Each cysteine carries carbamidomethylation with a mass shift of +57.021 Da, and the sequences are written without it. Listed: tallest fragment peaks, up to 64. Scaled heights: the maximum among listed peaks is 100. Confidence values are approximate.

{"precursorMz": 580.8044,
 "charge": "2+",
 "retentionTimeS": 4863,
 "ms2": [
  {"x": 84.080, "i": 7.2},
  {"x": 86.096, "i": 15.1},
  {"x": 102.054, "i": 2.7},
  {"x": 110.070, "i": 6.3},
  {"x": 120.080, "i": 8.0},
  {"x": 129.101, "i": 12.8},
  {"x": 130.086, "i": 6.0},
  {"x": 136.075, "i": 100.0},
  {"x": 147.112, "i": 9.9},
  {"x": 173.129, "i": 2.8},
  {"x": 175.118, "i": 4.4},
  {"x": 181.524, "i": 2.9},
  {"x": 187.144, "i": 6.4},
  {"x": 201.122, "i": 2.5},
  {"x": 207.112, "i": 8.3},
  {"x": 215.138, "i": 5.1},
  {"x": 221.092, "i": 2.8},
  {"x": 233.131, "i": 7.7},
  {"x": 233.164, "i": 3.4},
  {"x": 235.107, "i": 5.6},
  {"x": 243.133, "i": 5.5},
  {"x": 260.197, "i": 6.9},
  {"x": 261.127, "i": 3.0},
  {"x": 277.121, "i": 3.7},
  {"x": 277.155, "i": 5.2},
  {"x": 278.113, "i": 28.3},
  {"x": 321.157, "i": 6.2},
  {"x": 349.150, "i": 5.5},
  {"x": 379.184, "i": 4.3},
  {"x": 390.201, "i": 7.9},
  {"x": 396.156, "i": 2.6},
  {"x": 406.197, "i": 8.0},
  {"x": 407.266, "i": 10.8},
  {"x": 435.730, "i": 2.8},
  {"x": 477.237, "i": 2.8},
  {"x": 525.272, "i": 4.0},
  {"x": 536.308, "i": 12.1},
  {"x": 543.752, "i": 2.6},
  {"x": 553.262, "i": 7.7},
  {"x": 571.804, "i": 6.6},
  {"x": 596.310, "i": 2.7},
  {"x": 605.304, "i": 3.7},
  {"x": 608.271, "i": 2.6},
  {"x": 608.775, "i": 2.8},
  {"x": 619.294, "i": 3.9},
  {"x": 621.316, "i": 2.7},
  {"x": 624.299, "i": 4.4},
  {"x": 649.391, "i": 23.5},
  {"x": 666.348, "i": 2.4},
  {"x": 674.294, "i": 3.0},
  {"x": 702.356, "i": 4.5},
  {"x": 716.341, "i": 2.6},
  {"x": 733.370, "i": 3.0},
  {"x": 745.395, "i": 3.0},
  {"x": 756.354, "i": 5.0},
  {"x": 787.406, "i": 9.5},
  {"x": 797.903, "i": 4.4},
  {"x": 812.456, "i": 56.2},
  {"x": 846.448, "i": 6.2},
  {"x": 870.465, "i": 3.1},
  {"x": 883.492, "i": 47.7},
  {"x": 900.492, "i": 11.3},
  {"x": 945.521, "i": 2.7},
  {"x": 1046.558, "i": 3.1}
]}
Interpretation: GGYAYLEFIK
Confidence: very strong, 99%
PTMs: none
Backbone bonds with an ion: 8 of 9
From protein: Peptidase M16 inactive domain-containing protein (TGME49_227948, S8G6E0)
Taxon: Toxoplasma gondii
Precursor neutral mass: 1159.594 Da
Stretches of unproven order: none
What each peak is:
84.080	imm(K-NH3)
86.096	imm(L/I)
102.054	imm(E)
120.080	imm(F)
129.101	y(1)-H2O+
130.086	y(1)-NH3+
136.075	imm(Y)
147.112	y(1)+
207.112	int YA-CO
215.138	int LE-CO
221.092	int GY
235.107	int YA
243.133	int LE
260.197	y(2)+
277.121	int EF
277.155	int YL
278.113	b(3)+
321.157	a(4)+
349.150	b(4)+
390.201	int LEF
406.197	int YLE
407.266	y(3)+
477.237	int AYLE
536.308	y(4)+
553.262	int YLEF
649.391	y(5)+
812.456	y(6)+
883.492	y(7)+
1046.558	y(8)+

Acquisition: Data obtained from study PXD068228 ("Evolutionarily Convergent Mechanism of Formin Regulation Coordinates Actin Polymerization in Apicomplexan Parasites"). Organism of origin: Toxoplasma gondii ME49. Enzymatic digestion was performed using trypsin. Measured on Orbitrap Eclipse.